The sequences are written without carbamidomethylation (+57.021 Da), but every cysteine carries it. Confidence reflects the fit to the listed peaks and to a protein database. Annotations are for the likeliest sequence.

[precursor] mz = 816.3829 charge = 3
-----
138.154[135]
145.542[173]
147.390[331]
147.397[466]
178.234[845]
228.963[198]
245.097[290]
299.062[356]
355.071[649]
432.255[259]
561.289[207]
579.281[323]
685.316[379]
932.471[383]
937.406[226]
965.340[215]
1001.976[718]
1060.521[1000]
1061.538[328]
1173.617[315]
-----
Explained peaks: y3 (432.255); y4 (561.289); y7 (932.471); y8 (1060.521); y9 (1173.617); y16++ (1001.976); b2 (245.097)
Proposed peptide: M(ox)PTVSEQNNEQLQEELEREK - very likely
Precursor error: -0.5 ppm
Cleavages seen: 7 of 19
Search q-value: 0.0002
Organism: Trichoplusia ni
Neutral mass: 2446.127 Da

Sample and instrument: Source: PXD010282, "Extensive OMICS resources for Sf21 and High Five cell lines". The study's record names Spodoptera frugiperda and Trichoplusia ni. Protease for the digest: trypsin. Processing: isotope clusters collapsed and converted to charge 1; other peaks left as measured.